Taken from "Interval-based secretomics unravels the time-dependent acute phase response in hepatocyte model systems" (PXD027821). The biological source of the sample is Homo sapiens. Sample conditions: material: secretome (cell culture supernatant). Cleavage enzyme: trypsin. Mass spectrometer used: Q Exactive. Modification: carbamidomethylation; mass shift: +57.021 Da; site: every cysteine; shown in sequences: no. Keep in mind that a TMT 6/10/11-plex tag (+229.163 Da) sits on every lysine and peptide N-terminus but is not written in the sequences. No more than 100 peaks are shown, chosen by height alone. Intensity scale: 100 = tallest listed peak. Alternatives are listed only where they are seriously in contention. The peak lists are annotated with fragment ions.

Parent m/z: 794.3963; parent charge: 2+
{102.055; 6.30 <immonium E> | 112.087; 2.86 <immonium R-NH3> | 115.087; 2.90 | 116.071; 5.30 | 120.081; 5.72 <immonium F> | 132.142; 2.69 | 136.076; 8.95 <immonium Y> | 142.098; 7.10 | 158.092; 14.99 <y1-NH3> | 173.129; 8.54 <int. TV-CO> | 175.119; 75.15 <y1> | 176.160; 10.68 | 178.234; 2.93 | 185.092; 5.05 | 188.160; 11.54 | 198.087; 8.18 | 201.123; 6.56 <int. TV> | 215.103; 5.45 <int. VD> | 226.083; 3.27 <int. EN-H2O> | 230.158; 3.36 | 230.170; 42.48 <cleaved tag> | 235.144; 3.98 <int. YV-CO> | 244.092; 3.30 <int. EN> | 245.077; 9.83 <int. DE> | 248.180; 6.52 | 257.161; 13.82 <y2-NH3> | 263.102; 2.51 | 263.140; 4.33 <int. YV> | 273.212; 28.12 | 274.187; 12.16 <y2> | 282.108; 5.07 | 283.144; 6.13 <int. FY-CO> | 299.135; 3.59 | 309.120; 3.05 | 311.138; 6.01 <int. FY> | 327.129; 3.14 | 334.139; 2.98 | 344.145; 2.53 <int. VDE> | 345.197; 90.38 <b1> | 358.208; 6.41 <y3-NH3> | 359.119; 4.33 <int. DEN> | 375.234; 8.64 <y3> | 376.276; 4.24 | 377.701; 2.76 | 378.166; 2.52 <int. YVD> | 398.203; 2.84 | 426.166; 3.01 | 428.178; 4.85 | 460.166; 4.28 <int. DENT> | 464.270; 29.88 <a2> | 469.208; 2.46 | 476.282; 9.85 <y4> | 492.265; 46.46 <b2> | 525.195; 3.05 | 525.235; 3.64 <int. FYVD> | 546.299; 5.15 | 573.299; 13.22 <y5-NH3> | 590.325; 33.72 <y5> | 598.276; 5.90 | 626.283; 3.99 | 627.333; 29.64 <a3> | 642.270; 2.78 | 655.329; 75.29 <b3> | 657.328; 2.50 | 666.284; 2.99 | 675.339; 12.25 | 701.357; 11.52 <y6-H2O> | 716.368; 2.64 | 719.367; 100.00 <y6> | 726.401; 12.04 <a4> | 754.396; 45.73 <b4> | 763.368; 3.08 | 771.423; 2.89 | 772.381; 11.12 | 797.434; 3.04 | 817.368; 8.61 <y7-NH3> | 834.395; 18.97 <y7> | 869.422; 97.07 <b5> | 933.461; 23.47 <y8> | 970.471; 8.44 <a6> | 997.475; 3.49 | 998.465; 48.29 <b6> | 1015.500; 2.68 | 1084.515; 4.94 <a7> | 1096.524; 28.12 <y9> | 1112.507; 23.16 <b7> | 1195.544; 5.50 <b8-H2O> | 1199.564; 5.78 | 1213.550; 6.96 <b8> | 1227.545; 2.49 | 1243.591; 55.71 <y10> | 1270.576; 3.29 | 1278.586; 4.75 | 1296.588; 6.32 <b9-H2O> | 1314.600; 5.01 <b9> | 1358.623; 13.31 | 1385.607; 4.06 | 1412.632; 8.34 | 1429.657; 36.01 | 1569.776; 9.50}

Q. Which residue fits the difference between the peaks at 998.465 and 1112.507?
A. Difference 114.042, in line with asparagine (N) (residue mass 114.043).

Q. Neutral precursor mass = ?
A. 1586.778 Da, which is the difference m/z − 1.00728 multiplied by 2.

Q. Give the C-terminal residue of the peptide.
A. Arginine (R)

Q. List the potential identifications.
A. DFYVDENTTVR (0.99)